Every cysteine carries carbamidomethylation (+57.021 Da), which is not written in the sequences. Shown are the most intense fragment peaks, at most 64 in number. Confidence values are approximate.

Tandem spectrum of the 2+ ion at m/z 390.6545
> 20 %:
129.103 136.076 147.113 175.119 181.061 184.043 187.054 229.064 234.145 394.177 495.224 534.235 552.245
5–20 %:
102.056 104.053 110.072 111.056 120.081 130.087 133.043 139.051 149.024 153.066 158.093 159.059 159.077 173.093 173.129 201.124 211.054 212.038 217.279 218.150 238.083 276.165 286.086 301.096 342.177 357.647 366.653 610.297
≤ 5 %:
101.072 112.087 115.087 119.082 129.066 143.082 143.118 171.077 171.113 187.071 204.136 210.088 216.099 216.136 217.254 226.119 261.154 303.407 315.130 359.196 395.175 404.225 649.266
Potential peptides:
- MN[Ammonia-loss]GTCSK, moderate, 70%
- something else, very weak, 30%
Precursor neutral mass: 779.294 Da
Ion assignments: 147.11: y(1), 234.15: y(2), 394.18: y(3), 495.22: y(4), 552.25: y(5), 649.27: y(6), 229.06: b(2), 286.09: b(3), 129.10: y(1)-H2O, 130.09: y(1)-NH3, 216.14: y(2)-H2O, 534.24: y(5)-H2O, 211.05: b(2)-H2O, 212.04: b(2)-NH3, 159.08: int GT, 104.05: imm(M), 133.04: imm(C(cam))

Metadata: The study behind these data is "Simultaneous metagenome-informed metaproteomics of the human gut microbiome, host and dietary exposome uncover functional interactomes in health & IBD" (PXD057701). Species in the dataset: Homo sapiens and Mus musculus. For digestion, trypsin was used. Fragmentation technique: HCD.